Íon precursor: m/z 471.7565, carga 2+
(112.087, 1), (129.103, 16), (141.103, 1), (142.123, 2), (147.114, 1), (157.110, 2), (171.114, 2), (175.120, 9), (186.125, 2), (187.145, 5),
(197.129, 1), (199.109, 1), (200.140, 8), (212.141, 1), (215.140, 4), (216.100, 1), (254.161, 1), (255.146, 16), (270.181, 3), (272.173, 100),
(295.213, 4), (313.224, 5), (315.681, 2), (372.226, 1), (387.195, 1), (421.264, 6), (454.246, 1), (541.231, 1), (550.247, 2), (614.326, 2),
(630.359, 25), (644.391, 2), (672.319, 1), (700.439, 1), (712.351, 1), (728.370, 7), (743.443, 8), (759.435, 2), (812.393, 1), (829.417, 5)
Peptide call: ITNNLDPR - confident, 99%
Modifications: none; Formula: C39H67N13O14; Monoisotopic mass: 941.4930 Da; Error: +5.7 ppm; Bond coverage: 5 of 7; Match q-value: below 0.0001
Matched peaks:
175.12 → y1
272.17 → y2
614.33 → y5
728.37 → y6
829.42 → y7
215.14 → b2
157.11 → y1-H2O
254.16 → y2-H2O
255.15 → y2-NH3
812.39 → y7-NH3
197.13 → b2-H2O
187.15 → a2
216.10 → int(TN)
112.09 → immonium R-NH3

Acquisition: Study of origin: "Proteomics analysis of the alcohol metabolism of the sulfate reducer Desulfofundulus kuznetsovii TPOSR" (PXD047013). The sample is from Desulfofundulus sp. TPOSR. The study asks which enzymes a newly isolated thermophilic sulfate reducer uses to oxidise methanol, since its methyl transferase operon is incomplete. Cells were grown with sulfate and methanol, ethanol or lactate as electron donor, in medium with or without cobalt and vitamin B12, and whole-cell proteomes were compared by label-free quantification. Experimental condition: strain: TPOSR (DSM 110707); genome: GCF_011393055.1; material: cells; treatment: lactate (20 mM) as electron donor; time: mid-exponential phase. The peptides come from proteins digested with trypsin. Measured on Orbitrap Exploris 480 (HCD).